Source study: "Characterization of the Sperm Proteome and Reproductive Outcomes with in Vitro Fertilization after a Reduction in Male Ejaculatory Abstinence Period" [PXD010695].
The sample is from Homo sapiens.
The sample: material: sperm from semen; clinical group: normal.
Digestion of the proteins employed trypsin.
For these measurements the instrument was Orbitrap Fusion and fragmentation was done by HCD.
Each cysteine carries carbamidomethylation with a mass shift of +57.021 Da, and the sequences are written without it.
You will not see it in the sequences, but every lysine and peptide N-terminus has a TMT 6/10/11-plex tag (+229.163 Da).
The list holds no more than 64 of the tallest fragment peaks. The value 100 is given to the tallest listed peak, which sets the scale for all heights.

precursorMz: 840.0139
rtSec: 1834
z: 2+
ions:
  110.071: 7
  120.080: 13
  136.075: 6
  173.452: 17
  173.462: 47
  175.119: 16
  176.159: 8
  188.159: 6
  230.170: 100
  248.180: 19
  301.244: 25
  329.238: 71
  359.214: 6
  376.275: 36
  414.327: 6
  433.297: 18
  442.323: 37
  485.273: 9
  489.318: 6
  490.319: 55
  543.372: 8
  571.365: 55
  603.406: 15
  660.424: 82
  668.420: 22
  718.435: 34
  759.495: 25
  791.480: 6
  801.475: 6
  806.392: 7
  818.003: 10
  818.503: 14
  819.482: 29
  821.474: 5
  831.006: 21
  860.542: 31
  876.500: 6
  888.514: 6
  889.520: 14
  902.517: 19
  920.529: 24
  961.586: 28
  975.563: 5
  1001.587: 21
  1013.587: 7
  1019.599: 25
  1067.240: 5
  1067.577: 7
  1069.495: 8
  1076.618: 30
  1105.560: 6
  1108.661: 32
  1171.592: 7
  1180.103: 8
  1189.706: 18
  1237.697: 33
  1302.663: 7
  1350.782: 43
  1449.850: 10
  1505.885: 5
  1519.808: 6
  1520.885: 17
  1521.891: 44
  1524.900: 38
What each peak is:
* 376.275 = y1
* 433.297 = y2
* 490.319 = y3
* 603.406 = y4
* 660.424 = y5
* 759.495 = y6
* 860.542 = y7
* 961.586 = y8
* 1108.661 = y9
* 1237.697 = y10
* 1350.782 = y11
* 329.238 = b1
* 442.323 = b2
* 571.365 = b3
* 718.435 = b4
* 819.482 = b5
* 920.529 = b6
* 1019.599 = b7
* 1076.618 = b8
* 1189.706 = b9
* 801.475 = b5-H2O
* 902.517 = b6-H2O
* 1001.587 = b7-H2O
* 301.244 = a1
* 414.327 = a2
* 543.372 = a3
* 831.006 = prec-H2O++
* 120.080 = imm. F
* 230.170 = tag ion
Interpretation: VIEFTTVGIGGK
Confidence: 99%
Alternative assignments: none in contention
Elemental formula: C72[13C]8H133N15[15N]2O21
Theoretical neutral mass: 1678.0071 Da
Share of listed intensity explained: 69%
Bonds covered: 11 of 11
From protein: Hydrocephalus-inducing protein homolog (HYDIN, Q4G0P3)
Protein's organism: Homo sapiens
Stretches of unproven order: none